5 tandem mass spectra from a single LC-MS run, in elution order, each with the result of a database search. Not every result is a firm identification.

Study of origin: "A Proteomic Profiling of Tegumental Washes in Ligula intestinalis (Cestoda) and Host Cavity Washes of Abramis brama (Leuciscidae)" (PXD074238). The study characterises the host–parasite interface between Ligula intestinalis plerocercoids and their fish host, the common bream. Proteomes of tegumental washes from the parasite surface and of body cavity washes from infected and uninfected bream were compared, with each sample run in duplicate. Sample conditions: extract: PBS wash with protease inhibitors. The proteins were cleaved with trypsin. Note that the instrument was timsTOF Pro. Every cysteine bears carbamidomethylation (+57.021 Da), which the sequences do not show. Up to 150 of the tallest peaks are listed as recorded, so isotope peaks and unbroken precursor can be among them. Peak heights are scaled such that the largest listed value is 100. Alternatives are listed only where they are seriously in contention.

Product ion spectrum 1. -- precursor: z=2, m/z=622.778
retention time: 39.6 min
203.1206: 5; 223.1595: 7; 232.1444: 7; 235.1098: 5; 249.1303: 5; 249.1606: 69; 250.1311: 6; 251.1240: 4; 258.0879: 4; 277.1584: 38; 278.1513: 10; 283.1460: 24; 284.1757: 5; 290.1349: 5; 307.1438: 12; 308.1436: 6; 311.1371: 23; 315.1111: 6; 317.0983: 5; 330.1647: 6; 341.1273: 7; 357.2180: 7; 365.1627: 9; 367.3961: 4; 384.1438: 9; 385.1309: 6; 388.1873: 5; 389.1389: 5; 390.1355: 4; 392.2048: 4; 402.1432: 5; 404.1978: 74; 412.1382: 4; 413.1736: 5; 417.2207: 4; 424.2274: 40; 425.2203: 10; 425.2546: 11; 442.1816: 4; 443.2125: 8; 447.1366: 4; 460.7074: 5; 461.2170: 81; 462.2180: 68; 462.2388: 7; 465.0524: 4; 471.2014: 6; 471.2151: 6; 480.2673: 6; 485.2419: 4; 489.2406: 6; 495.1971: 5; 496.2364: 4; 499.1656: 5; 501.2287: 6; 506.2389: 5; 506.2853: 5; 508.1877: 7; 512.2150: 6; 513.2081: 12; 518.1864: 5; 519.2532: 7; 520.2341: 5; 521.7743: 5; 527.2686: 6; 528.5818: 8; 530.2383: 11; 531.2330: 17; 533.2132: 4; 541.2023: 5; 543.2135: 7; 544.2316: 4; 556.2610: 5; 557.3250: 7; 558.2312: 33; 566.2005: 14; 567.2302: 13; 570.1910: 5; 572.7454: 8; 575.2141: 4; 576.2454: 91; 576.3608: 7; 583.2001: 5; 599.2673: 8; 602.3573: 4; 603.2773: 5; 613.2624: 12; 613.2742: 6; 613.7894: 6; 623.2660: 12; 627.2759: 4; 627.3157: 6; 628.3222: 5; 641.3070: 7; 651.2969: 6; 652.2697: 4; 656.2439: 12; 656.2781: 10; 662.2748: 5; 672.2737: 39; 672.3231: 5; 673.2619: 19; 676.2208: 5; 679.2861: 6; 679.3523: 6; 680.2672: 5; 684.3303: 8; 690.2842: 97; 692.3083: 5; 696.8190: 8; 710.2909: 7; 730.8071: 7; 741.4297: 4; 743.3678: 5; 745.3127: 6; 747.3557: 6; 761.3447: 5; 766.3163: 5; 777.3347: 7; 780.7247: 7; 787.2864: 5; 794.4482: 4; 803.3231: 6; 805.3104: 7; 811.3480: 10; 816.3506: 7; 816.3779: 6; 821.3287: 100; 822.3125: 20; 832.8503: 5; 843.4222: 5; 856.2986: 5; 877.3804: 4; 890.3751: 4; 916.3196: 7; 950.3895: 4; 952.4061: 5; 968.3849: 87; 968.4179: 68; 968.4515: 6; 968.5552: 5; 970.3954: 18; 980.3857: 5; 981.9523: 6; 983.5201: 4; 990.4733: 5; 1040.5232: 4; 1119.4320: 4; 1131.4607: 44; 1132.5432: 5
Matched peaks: y2 +CK = 307.1438; y3 +P = 404.1978; y4 +G = 461.2170; y5 +N(+0.98) = 576.2454; y6 +N = 690.2842; y7 +M = 821.3287; y8 +F = 968.3849; y9 +Y = 1131.4607; b2 +LY = 277.1584; b3 +F = 424.2274; y6-17 = 673.2619; b5-18 = 651.2969; b5-17 = 652.2697; b6-18 = 766.3163; a2 = 249.1606; int YF-28 = 283.1460; int YF = 311.1371; int GPC = 315.1111; int YFM = 442.1816; int FMNN(+0.98) = 508.1877
Suggested sequence: LYFMNN(+0.98)GPCK
Conf.: 0.99
Other candidates: none in contention
Calculated monoisotopic mass: 1243.5366 Da

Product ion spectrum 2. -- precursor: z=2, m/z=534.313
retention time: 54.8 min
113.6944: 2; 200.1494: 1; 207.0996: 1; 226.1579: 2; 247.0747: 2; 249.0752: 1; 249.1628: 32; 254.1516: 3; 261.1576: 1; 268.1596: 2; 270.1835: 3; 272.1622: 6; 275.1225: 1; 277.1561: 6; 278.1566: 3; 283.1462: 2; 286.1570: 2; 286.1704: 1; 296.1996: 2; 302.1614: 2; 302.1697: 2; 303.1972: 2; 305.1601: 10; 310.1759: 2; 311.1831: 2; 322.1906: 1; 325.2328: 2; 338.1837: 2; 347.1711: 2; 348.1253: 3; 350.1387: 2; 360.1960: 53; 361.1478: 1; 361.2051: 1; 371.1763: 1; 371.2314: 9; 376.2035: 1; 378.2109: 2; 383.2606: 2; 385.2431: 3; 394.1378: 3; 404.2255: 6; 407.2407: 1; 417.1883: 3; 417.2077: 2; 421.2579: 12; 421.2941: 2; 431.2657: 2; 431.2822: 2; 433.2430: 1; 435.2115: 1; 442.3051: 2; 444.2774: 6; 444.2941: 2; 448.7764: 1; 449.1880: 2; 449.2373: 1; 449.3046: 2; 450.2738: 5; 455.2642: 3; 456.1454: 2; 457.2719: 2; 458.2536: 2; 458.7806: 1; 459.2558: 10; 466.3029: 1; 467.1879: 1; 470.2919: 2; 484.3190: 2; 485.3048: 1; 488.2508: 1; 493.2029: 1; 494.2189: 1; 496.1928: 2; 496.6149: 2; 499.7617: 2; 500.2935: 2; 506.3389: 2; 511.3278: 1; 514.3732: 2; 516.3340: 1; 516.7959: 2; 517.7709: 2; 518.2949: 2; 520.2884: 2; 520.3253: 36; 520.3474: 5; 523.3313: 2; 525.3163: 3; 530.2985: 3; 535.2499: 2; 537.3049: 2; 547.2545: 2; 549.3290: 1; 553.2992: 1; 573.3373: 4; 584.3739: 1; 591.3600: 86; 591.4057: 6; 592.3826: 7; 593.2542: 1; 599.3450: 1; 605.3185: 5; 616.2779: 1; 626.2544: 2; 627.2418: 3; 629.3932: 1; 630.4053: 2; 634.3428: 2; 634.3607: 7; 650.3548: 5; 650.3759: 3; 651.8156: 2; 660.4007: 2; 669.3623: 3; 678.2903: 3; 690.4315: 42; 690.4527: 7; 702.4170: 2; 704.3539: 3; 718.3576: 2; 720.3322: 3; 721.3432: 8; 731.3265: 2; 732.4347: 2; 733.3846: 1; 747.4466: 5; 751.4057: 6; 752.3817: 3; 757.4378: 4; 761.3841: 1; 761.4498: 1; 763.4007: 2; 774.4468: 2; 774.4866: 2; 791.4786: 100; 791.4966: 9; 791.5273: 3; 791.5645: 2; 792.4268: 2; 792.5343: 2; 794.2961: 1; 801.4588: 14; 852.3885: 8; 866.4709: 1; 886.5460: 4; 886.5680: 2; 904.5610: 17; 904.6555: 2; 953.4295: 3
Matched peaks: y4 = 520.3253; y5 +A = 591.3600; y6 +V = 690.4315; y7 +T = 791.4786; y8 +L = 904.5610; b2 +YL = 277.1561; b7 = 732.4347; y7-17 = 774.4468; y8-18 = 886.5460; y8-17(2+) = 444.2774; b3-18 = 360.1960; b4-18 = 459.2558; b5-18 = 530.2985; a2 = 249.1628; prec-18(2+) = 525.3163; int TVA-18 = 254.1516; int TVA = 272.1622; int LTVA = 385.2431; b2+i = 278.1566
Suggested sequence: YLTVAAIFR(+14.02)
Conf.: 0.75
Other candidates: none in contention

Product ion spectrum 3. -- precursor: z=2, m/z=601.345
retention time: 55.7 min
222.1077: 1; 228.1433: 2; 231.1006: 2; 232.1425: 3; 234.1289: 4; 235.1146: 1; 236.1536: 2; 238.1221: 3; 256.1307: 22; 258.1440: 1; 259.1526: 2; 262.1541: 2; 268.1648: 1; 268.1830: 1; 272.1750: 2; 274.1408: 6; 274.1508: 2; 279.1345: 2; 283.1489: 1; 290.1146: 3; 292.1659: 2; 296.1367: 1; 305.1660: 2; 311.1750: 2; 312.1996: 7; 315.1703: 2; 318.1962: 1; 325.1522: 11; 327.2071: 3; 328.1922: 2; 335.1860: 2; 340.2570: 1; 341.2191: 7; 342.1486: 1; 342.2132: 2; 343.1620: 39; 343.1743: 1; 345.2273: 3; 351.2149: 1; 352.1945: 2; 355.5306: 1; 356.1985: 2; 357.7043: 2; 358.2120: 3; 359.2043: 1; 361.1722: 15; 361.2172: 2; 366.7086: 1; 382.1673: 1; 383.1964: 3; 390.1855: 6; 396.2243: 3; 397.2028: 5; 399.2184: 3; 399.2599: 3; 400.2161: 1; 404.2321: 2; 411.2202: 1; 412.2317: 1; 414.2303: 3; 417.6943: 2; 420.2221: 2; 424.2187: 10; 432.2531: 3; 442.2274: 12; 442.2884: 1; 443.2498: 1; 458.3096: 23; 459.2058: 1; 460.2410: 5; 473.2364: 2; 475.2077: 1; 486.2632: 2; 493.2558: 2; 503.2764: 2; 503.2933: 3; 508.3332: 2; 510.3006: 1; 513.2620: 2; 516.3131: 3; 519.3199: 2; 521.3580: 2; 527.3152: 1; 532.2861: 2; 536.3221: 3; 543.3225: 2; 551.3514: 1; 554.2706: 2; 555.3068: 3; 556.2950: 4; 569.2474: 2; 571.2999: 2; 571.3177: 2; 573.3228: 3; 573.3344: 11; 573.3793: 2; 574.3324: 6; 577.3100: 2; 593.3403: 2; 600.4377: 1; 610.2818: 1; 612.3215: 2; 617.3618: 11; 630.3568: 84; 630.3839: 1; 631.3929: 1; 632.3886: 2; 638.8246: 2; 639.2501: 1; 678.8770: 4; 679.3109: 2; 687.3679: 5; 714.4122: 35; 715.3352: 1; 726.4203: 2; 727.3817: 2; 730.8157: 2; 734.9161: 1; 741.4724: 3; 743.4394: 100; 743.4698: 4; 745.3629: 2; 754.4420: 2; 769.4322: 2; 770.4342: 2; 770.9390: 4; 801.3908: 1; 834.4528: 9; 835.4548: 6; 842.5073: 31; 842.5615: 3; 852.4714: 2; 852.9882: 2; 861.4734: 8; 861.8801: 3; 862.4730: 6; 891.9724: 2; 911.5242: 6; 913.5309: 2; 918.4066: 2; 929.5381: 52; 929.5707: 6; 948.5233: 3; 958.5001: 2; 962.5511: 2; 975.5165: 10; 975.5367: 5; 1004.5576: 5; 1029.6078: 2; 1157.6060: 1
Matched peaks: y2 +GR = 232.1425; y3 +L = 345.2273; y4 +L = 458.3096; y5 +D = 573.3344; y6 +G = 630.3568; y7 +L = 743.4394; y8 +V = 842.5073; y9 +S = 929.5381; y3-17 = 328.1922; y7-17 = 726.4203; y9-18 = 911.5242; int VSVL = 399.2599; y5+i = 574.3324
Suggested sequence: ATVSVLGDLLGR with an M+1 precursor
Conf.: 0.99
Other candidates: none in contention
Calculated monoisotopic mass: 1199.6874 Da

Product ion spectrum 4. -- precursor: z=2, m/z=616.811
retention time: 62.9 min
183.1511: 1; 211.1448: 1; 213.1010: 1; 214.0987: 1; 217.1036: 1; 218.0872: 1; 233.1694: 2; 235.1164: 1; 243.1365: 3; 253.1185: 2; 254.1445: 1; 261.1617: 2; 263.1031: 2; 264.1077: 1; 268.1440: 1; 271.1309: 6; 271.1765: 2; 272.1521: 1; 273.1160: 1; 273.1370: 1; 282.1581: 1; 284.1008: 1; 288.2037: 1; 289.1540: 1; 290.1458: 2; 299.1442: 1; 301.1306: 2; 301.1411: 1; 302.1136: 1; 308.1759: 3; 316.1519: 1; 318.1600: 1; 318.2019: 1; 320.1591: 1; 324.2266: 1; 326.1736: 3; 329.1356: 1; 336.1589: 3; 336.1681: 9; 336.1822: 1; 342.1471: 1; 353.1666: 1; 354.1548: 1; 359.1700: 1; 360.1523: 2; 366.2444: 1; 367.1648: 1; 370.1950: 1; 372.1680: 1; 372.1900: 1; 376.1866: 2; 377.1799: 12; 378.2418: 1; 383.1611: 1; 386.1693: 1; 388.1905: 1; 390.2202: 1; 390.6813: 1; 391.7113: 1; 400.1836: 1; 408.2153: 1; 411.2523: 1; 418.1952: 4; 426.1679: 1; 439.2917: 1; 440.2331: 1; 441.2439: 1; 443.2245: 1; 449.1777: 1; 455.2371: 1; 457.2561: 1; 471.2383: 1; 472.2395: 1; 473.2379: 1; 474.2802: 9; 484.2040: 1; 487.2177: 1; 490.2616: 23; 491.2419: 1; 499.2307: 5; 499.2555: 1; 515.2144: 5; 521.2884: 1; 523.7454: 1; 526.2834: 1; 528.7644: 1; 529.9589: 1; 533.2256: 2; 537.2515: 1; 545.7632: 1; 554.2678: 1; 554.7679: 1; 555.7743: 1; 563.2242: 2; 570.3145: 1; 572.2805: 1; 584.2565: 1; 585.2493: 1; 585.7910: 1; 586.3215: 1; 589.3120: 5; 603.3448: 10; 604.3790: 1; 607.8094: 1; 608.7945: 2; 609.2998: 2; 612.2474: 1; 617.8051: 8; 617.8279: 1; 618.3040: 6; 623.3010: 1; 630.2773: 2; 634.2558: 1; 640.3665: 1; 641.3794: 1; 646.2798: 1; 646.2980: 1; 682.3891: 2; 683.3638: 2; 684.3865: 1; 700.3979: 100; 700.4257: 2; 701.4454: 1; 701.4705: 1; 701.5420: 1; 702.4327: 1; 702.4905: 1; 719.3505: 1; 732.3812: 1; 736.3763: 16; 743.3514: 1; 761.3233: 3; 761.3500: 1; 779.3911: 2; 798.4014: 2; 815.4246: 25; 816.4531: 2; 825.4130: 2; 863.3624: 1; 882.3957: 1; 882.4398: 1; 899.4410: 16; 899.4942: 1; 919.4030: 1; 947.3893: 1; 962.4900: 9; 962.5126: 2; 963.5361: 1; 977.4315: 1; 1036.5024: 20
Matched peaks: y2 +DR = 290.1458; y3 +S = 377.1799; y4 +I = 490.2616; y5 +I = 603.3448; y6 +P = 700.3979; y7 +D = 815.4246; y7(2+) = 408.2153; y8 +F = 962.4900; b2 +(+27.99)-EL = 271.1309; b3 +F = 418.1952; b4 +D = 533.2256; b5 +P = 630.2773; b6 +I = 743.3514; y2-17 = 273.1160; y3-18 = 359.1700; y3-17 = 360.1523; y4-17 = 473.2379; y5-17 = 586.3215; y6-18 = 682.3891; y6-17 = 683.3638; y7-17 = 798.4014; b2-18 = 253.1185; b3-18 = 400.1836; b4-18 = 515.2144; a2 = 243.1365; prec-18(2+) = 607.8094; int PI-28 = 183.1511; int PI = 211.1448; int LF = 261.1617; int FD = 263.1031; int ISD = 316.1519; int PII = 324.2266; int DPI = 326.1736; int LFD = 376.1866; int PIISD = 526.2834
Suggested sequence: (+27.99)-ELFDPIISDR
Conf.: 0.85
Other candidates: none in contention
Calculated monoisotopic mass: 1231.6085 Da

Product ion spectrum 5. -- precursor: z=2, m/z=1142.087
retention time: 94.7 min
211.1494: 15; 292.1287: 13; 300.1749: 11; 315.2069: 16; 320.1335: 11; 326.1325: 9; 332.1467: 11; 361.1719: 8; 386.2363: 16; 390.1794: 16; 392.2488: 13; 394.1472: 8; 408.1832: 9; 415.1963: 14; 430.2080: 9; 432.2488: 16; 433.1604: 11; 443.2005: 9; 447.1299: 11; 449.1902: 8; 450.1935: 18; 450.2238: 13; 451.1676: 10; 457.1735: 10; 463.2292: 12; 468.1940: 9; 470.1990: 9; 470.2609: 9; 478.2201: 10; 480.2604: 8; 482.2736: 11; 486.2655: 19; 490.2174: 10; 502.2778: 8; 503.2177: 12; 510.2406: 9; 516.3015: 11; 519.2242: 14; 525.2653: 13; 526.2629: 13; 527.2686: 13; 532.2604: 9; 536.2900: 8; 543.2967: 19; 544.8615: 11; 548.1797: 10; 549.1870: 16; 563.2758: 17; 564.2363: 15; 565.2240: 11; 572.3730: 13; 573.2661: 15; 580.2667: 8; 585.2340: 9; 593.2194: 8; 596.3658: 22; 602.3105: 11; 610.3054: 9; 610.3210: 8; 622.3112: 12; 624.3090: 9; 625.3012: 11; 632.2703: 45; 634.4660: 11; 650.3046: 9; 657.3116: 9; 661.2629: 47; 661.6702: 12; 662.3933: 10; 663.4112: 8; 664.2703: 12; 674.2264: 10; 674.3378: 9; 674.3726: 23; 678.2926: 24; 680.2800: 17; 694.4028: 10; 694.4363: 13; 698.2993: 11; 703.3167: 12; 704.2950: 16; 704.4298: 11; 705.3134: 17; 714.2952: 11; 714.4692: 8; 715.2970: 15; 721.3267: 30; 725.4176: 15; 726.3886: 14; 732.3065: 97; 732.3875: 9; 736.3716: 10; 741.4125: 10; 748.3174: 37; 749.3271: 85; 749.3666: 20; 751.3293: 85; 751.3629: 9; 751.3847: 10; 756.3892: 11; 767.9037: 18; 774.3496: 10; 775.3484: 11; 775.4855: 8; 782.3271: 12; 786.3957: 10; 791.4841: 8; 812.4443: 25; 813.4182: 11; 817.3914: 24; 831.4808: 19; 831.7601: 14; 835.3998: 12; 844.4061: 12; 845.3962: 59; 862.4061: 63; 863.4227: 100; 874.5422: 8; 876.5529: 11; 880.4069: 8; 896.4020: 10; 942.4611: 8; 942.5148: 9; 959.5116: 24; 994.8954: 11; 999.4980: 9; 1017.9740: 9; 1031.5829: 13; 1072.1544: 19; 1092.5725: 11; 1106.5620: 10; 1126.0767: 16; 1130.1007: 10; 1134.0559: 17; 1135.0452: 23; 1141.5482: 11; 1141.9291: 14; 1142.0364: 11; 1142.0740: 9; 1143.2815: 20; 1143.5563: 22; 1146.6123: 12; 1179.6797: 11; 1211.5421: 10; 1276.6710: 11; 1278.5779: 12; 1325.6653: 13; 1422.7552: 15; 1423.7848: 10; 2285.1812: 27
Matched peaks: y3 +APK = 315.2069; y4 +A = 386.2363; y6 +PI = 596.3658; y7 +E = 725.4176; y8 +S = 812.4443; y9 +F = 959.5116; y14(2+) = 767.9037; b4 = 451.1676; b6 +NL = 678.2926; b7 +A = 749.3271; b8 +L = 862.4061; b4-18 = 433.1604; b5-17 = 548.1797; b6-17 = 661.2629; b7-17 = 732.3065; b8-18 = 844.4061; b8-17 = 845.3962; a3 = 292.1287; a7 = 721.3267; prec(2+) = 1142.0740; int MNLA = 430.2080; int PFFA = 463.2292
Suggested sequence: N(+0.98)GFMNLALPFFAFSEPIAAPK
Conf.: 0.90
Other candidates: none in contention
Calculated monoisotopic mass: 2282.1446 Da